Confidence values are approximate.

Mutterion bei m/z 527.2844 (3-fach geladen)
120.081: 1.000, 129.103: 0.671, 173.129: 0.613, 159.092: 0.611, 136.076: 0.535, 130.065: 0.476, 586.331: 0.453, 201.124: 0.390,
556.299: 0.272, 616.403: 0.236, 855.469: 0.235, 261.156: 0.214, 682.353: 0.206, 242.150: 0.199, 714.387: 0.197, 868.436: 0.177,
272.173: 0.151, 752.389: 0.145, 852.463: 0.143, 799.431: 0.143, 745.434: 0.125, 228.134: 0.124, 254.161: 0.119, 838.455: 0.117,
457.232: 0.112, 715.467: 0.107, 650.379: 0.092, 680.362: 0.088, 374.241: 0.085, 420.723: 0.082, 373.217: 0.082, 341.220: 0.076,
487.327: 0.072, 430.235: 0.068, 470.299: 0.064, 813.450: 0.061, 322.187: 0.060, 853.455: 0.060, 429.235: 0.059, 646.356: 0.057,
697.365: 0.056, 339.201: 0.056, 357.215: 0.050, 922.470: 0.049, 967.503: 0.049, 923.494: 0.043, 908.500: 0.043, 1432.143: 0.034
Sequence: RNWVWTSYIINK
Reliability: secure, 99%
Formula: C75H110N20O18
Calculated mass: 1578.8307 Da
Matched intensity: 32%
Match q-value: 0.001
From protein: General transcription factor 3C polypeptide 1 (Gtf3c1, Q8K284)
Position in protein: 1124-1135
Taxon: Mus musculus
Neutral mass: 1578.831 Da
Order taken from the database: R1-W3, W5-S7, N11-K12
Peaks accounted for: 129.103 is y1-18, 136.076 is imm(Y), 159.092 is imm(W), 261.156 is y2, 341.220 is int. IIN, 357.215 is y3-17, 374.241 is y3, 429.235 is a3, 457.232 is b3, 470.299 is y4-17, 487.327 is y4, 556.299 is b4, 650.379 is y5

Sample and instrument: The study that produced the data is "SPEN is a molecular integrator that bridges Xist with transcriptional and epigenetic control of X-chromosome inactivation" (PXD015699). Sample from Mus musculus. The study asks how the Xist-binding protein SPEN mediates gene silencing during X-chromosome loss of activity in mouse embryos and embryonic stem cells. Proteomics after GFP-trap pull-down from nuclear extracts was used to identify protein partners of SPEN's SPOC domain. The proteins had been digested by trypsin. The spectra come from Q Exactive HF-X, and fragmentation was by HCD.